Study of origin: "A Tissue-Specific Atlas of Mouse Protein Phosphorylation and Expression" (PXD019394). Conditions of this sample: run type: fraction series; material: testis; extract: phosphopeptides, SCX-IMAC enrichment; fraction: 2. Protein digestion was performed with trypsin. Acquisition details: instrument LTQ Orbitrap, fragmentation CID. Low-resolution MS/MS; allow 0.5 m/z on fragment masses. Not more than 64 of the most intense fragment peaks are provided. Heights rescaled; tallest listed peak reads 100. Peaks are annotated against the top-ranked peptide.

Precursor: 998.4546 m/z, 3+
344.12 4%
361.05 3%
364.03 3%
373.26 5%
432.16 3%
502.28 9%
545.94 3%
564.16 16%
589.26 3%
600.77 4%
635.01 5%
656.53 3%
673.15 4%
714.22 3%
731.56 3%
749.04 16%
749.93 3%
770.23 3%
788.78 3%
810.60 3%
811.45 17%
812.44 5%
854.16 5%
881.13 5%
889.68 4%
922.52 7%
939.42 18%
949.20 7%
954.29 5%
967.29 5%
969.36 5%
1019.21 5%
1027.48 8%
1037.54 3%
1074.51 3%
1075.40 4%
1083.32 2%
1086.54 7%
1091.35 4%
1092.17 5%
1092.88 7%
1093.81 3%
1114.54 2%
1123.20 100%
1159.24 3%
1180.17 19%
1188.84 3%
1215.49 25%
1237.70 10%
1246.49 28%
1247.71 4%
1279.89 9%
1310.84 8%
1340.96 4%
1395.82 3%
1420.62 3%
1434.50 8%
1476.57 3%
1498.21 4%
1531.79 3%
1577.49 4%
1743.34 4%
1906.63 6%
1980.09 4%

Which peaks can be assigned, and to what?
| m/z | ion |
|---|---|
| 364.03 | b2 |
| 373.26 | y3 |
| 502.28 | y4 |
| 564.16 | b4 |
| 714.22 | y6 |
| 749.04 | b6 |
| 788.78 | b14-H2O^2+ |
| 811.45 | y7 |
| 812.44 | y7 isotope |
| 922.52 | y8-NH3 |
| 939.42 | y8 |
| 954.29 | b17^2+ |
| 1074.51 | y19^2+ |
| 1086.54 | y9 |
| 1092.17 | b19^2+ |
| 1123.20 | y20^2+ |
| 1180.17 | y21^2+ |
| 1215.49 | y10 or y22^2+ |
| 1237.70 | b22-H2O^2+ |
| 1246.49 | b22^2+ |
| 1279.89 | y23^2+ |
| 1395.82 | y25^2+ |
| 1980.09 | y17 |

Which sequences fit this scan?
(carb)-C(cam)C(cam)AEANPPAC(cam)YGTVLAEFQPLVEEPK
Conf.: 0.90
Not ruled out: -

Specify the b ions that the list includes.
b2, b4, b6, b17, b19 and b22.